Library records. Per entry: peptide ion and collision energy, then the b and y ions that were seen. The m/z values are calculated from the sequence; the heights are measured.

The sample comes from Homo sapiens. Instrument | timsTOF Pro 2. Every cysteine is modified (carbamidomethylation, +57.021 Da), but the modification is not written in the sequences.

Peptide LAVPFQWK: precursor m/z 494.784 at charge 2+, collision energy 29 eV
<peak mz="333.192" i="58"/> = y2+
<peak mz="461.251" i="37"/> = y3+
<peak mz="608.319" i="66"/> = y4+
<peak mz="705.372" i="100"/> = y5+
<peak mz="804.440" i="32"/> = y6+
<peak mz="875.477" i="53"/> = y7+

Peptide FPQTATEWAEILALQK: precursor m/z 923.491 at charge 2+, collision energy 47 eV
<peak mz="373.187" i="56"/> = b3+
<peak mz="388.255" i="76"/> = y3+
<peak mz="459.293" i="87"/> = y4+
<peak mz="474.235" i="63"/> = b4+
<peak mz="545.272" i="52"/> = b5+
<peak mz="572.377" i="64"/> = y5+
<peak mz="646.320" i="52"/> = b6+
<peak mz="775.362" i="39"/> = b7+
<peak mz="885.540" i="49"/> = y8+
<peak mz="961.441" i="52"/> = b8+
<peak mz="1071.620" i="65"/> = y9+
<peak mz="1161.521" i="51"/> = b10+
<peak mz="1200.662" i="40"/> = y10+
<peak mz="1372.747" i="100"/> = y12+
<peak mz="1458.726" i="35"/> = b13+

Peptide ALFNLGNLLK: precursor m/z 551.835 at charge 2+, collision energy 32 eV
<peak mz="332.197" i="81"/> = b3+
<peak mz="373.281" i="48"/> = y3+
<peak mz="487.324" i="23"/> = y4+
<peak mz="544.345" i="100"/> = y5+
<peak mz="657.429" i="28"/> = y6+
<peak mz="771.472" i="53"/> = y7+
<peak mz="918.541" i="51"/> = y8+

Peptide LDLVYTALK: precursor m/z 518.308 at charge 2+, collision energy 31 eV
<peak mz="229.118" i="50"/> = b2+
<peak mz="331.234" i="80"/> = y3+
<peak mz="342.202" i="100"/> = b3+
<peak mz="432.282" i="23"/> = y4+
<peak mz="595.345" i="22"/> = y5+
<peak mz="694.413" i="57"/> = y6+
<peak mz="807.497" i="34"/> = y7+
<peak mz="922.524" i="54"/> = y8+

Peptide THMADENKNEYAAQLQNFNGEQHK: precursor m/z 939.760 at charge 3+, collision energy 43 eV
<peak mz="239.114" i="34"/> = b2+
<peak mz="370.154" i="86"/> = b3+
<peak mz="521.225" i="50"/> = b9++
<peak mz="556.218" i="45"/> = b5+
<peak mz="712.337" i="54"/> = y6+
<peak mz="738.315" i="52"/> = b13++
<peak mz="799.304" i="47"/> = b7+
<peak mz="802.344" i="100"/> = b14++
<peak mz="858.886" i="63"/> = b15++
<peak mz="859.406" i="82"/> = y7+
<peak mz="973.449" i="61"/> = y8+
<peak mz="979.937" i="52"/> = b17++
<peak mz="1101.507" i="48"/> = y9+
<peak mz="1170.484" i="94"/> = b10+
<peak mz="1214.591" i="50"/> = y10+
<peak mz="1224.562" i="52"/> = y21++
<peak mz="1413.687" i="55"/> = y12+

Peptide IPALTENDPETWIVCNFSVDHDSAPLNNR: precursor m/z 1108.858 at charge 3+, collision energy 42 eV
<peak mz="386.209" i="31"/> = y7++
<peak mz="395.265" i="100"/> = b4+
<peak mz="496.313" i="69"/> = b5+
<peak mz="512.252" i="57"/> = y9++
<peak mz="613.342" i="20"/> = y5+
<peak mz="619.300" i="43"/> = y11++
<peak mz="625.356" i="26"/> = b6+
<peak mz="739.398" i="24"/> = b7+
<peak mz="771.411" i="39"/> = y7+
<peak mz="854.425" i="64"/> = b8+
<peak mz="873.387" i="90"/> = y15++
<peak mz="886.438" i="27"/> = y8+
<peak mz="922.921" i="56"/> = y16++
<peak mz="1023.497" i="24"/> = y9+
<peak mz="1072.503" i="57"/> = y18++
<peak mz="1080.521" i="12"/> = b10+
<peak mz="1236.074" i="43"/> = y21++
<peak mz="1277.581" i="33"/> = b22++
<peak mz="1465.654" i="40"/> = y25++